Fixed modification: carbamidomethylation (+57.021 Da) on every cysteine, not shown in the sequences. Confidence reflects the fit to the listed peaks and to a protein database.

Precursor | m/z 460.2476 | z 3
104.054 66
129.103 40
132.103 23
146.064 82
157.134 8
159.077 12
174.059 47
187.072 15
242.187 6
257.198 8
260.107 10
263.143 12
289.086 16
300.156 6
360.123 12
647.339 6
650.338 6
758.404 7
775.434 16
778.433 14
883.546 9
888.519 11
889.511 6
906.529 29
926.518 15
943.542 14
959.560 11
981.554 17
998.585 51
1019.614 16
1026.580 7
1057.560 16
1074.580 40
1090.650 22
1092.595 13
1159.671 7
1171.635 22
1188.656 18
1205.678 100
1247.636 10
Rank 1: [Acetyl]-MDAIKKKMQML [0.99]
Elemental formula: C59H107N15O16S3
Precursor error: +2.0 ppm
Bond coverage: 8 of 10
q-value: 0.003
Order not shown by the fragments: K7-Q9
Explained peaks:
104.054 66 imm M
129.103 40 unknown
132.103 23 y1
146.064 82 a1
157.134 8 unknown
159.077 12 int(DA-CO)
174.059 47 b1
187.072 15 int(DA)
242.187 6 int(IK)
257.198 8 int(KK)
260.107 10 int(MQ)
263.143 12 y2
289.086 16 b2
300.156 6 int(DAI)
360.123 12 b3
647.339 6 unknown
650.338 6 y5
758.404 7 unknown
775.434 16 unknown
778.433 14 y6
883.546 9 unknown
888.519 11 unknown
889.511 6 unknown
906.529 29 y7
926.518 15 unknown
943.542 14 unknown
959.560 11 unknown
981.554 17 unknown
998.585 51 unknown
1019.614 16 y8
1026.580 7 unknown
1057.560 16 unknown
1074.580 40 unknown
1090.650 22 y9
1092.595 13 unknown
1159.671 7 unknown
1171.635 22 unknown
1188.656 18 y10-NH3
1205.678 100 y10
1247.636 10 b10

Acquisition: The biological material was derived from Mus musculus. Take into account that no protease digestion was applied to these peptides. The mass spectrometer used for acquisition was Q Exactive.